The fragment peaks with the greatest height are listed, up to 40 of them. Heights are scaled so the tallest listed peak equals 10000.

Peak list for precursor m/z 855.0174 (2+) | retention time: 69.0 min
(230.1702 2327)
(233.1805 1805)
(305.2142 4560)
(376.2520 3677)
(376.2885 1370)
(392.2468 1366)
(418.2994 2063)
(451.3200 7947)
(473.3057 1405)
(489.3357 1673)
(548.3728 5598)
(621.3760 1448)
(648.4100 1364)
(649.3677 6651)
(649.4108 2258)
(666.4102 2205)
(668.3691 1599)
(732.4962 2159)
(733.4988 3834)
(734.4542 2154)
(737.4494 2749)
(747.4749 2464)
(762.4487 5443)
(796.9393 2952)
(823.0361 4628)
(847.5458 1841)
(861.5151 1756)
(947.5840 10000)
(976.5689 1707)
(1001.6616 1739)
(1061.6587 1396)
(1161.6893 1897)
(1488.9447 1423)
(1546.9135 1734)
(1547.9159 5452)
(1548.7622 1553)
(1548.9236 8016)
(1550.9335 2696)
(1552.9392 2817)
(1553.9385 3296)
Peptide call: [TMTpro]-ALC[Carbamidomethyl]IPLASQK[TMTpro] 0.99
Modified residues: a TMTpro tag on the N-terminus, carbamidomethylation on C3 and a TMTpro tag on K10
Calculated monoisotopic mass: 1708.0203 Da
Mass error: -0.0 ppm
Share of listed intensity explained: 39%
Cleavages seen: 7 of 9
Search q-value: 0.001
Precursor neutral mass: 1708.020 Da
Peptide ends: one end was not made by the enzyme
Peak labels:
whole tag 305.2142
b1 376.2520
y1 451.3200
b2 489.3357
a3 621.3760
b3 649.3677
y3 666.4102
a4 734.4542
y4 737.4494
b4 762.4487
y6 947.5840

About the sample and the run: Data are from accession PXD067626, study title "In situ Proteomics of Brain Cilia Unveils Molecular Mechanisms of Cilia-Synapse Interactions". The biological source of the sample is Mus musculus. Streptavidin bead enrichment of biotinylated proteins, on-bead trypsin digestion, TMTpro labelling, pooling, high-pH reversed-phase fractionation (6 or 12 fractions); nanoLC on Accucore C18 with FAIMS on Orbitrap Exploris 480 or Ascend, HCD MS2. Proteins were cut into peptides with trypsin. Ion dissociation was performed by HCD.